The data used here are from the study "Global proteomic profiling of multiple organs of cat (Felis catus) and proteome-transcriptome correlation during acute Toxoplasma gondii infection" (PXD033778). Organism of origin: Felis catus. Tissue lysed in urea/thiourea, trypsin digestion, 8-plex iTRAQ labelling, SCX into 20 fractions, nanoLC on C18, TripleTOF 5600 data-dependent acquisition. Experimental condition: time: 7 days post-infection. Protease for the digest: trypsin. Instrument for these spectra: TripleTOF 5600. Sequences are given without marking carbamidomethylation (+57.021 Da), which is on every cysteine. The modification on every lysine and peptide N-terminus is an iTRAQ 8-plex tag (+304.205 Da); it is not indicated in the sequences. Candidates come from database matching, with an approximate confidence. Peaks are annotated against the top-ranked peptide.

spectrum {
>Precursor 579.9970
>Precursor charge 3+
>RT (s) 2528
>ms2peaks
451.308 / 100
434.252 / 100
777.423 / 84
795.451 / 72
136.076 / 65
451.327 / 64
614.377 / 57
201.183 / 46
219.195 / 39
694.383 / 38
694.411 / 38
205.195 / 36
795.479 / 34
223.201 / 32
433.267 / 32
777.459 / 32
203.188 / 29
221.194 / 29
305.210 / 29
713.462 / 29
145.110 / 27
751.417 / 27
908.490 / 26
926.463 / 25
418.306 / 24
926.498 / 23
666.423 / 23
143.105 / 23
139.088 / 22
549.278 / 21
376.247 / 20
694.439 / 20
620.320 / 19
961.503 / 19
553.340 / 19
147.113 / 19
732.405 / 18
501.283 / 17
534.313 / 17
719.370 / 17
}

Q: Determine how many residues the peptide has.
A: Residue count: 9.

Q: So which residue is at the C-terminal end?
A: Residue: lysine (K).

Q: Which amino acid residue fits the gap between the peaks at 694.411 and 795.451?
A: For a gap of 101.040, the match is threonine (T), with residue mass 101.048.

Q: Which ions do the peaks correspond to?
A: y2 +YK = 614.377, y3 +V = 713.462, b1 +E = 434.252, b3 +FI = 694.411, b4 +T = 795.451, b5 +M = 926.498, y4-NH3 = 795.479, b4-H2O = 777.459, b5-H2O = 908.490, a2 = 553.340, a3 = 666.423, imm(Y) = 136.076, intact tag = 305.210

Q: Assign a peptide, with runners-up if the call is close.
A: EFITMVVYK
Probability correct: 0.90

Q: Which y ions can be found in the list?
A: y2 and y3.

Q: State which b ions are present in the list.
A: b1, b3, b4 and b5.

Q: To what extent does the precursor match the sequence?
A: The expected m/z is 580.0072, making the error -17.5 ppm.